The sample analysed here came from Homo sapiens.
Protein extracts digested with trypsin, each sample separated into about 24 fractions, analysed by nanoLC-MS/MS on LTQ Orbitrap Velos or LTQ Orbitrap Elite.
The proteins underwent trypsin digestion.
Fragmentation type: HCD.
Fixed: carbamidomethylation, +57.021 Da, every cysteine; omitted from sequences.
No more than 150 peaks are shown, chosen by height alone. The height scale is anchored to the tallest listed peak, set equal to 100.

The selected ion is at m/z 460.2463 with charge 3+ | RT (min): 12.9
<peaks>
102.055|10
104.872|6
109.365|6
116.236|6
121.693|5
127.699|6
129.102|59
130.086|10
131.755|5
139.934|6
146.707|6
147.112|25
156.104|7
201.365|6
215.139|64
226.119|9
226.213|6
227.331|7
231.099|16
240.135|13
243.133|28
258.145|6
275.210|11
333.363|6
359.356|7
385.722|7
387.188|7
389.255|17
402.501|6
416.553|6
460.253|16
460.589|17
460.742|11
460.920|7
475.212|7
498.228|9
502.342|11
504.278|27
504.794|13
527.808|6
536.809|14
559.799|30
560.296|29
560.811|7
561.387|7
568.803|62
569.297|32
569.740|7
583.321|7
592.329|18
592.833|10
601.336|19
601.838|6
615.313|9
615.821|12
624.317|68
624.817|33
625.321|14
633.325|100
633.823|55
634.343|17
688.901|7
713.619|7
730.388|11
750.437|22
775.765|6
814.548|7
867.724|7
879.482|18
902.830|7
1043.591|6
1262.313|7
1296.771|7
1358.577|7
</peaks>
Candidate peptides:
1. LEEKETM[Oxidation]LNKK - very strong, 99%
Modified residues: oxidation on M7
Chemical formula: C58H103N15O21S
Mass error: -0.2 ppm
Cleavages seen: 7 of 10
Precursor neutral mass: 1377.717 Da
Annotated peaks: immonium E at 102.055, y1-H2O at 129.102, y1-NH3 at 130.086, y1 at 147.112, a2 at 215.139, int(ET) at 231.099, int(EK-H2O) at 240.135, b2 at 243.133, int(EK) at 258.145, y2 at 275.210, int(EEK) at 387.188, y3 at 389.255, y4 at 502.342, y8²⁺ at 504.278, y9-H2O²⁺ at 559.799, y9-H2O²⁺ iso1 at 560.296, y9²⁺ at 568.803, y10-H2O²⁺ at 624.317, y10-H2O²⁺ iso1 at 624.817, y10-H2O²⁺ iso2 at 625.321, y10²⁺ at 633.325, y10²⁺ iso1 at 633.823